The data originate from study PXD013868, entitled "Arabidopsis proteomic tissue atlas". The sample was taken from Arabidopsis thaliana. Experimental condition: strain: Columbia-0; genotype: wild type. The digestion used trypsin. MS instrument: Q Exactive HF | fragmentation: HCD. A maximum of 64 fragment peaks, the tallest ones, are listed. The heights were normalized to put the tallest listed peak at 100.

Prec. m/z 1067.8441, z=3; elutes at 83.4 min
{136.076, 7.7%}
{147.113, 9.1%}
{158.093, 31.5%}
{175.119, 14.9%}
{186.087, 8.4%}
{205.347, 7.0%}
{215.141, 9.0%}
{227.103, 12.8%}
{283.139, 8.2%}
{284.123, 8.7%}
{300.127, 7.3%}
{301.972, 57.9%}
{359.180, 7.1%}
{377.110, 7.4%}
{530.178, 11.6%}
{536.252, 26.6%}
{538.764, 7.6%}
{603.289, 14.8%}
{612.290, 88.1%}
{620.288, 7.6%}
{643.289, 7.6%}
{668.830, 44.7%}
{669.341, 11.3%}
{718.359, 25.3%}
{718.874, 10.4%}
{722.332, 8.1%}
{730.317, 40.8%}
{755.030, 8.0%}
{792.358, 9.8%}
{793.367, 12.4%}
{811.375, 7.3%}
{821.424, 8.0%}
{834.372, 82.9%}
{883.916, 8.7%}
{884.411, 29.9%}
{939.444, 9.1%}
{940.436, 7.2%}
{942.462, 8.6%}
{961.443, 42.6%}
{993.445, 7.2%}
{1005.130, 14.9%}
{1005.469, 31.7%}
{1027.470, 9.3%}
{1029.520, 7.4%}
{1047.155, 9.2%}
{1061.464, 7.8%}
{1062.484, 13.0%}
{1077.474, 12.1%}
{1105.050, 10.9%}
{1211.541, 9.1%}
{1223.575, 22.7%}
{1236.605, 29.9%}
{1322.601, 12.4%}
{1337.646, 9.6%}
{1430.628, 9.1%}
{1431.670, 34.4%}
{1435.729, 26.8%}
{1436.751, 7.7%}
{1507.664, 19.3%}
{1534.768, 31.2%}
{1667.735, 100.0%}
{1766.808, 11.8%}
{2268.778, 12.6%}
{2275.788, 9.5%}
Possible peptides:
- SLM[+15.9949]ASHSPPLDALVVPSEDYHQSEYVSAR [0.90]
Modifications: oxidation on M3; Formula: C139H213N37O48S; Bonds covered: 10 of 28; Protein: Aminopeptidase P1 (APP1, F4JQH3); Location: 10-38; Precursor neutral mass: 3200.510 Da; Order not shown by the fragments: S1-H6, P8-A12, P16-D19, Q22-A28
Assigned peaks: 136.08 [imm. Y] | 158.09 [y1-NH3] | 175.12 [y1] | 538.76 [y9++] | 603.29 [b12-H2O++] | 612.29 [b12++] | 620.29 [y10++] | 643.29 [b6] | 668.83 [b13++] | 718.36 [b14++] | 730.32 [b7] | 834.37 [y14++] | 883.92 [y15++] | 939.44 [y8] | 1223.58 [b12] | 1236.61 [y22++] | 1435.73 [b14] | 1534.77 [b15] | 1667.74 [y14] | 1766.81 [y15]